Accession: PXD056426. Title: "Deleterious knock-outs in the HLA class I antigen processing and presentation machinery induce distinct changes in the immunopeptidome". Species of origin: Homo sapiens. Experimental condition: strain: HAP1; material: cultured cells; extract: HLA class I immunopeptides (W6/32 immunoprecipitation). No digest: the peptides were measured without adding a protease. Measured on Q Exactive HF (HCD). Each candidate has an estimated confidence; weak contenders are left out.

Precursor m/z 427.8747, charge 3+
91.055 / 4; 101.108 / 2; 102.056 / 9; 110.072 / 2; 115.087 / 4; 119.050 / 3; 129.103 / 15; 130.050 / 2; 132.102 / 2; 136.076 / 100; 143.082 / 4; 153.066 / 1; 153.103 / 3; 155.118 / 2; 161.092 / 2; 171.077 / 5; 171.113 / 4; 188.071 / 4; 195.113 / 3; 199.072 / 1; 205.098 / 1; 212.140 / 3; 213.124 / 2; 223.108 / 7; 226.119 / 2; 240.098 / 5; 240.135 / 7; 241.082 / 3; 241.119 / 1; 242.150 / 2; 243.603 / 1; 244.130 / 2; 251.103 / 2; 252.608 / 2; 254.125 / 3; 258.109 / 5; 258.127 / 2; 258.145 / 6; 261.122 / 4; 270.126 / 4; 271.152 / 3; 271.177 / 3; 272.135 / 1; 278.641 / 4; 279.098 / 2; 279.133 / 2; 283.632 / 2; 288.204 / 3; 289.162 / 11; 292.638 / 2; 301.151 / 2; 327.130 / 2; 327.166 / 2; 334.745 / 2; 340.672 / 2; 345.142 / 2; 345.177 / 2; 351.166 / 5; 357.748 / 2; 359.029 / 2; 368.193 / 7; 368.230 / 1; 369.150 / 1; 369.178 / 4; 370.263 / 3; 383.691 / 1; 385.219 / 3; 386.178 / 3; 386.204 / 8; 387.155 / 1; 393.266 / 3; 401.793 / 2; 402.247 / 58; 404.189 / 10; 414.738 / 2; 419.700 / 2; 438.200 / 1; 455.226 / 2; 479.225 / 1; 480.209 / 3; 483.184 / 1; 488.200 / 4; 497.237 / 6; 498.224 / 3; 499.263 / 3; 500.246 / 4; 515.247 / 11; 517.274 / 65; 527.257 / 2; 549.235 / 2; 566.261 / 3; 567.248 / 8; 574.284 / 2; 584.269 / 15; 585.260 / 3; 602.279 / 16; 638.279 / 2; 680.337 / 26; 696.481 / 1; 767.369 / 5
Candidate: KEQESYDNRL, 0.99
Elemental formula: C53H84N16O21
Calculated monoisotopic mass: 1280.5997 Da
Share of listed intensity explained: 69%
From protein: Corepressor interacting with RBPJ 1 (CIR1, Q86X95)
Residues: 48-57
Order not fixed by the main ion series: K1-E2
Assignments: [(101.11, "a_1"), (102.06, "immonium E"), (132.10, "y_1"), (136.08, "immonium Y"), (223.11, "internal SY-CO"), (240.10, "internal EQ-H2O"), (240.14, "b_2-H2O"), (241.12, "b_2-NH3"), (251.10, "internal SY"), (258.11, "internal EQ"), (258.13, "b_4++"), (258.15, "b_2"), (271.15, "internal NR"), (271.18, "y_2-NH3"), (279.10, "internal YD"), (288.20, "y_2"), (292.64, "b_5-H2O++"), (327.13, "internal QES-H2O"), (340.67, "y_5++"), (345.14, "internal QES"), (368.19, "b_3-H2O"), (369.18, "b_3-NH3"), (385.22, "y_3-NH3"), (386.18, "internal DNR"), (386.20, "b_3"), (402.25, "y_3"), (497.24, "b_4-H2O"), (498.22, "b_4-NH3"), (499.26, "y_4-H2O"), (500.25, "y_4-NH3"), (515.25, "b_4"), (517.27, "y_4"), (567.25, "b_9-NH3++"), (574.28, "a_5"), (584.27, "b_5-H2O"), (602.28, "b_5"), (680.34, "y_5"), (767.37, "y_6")]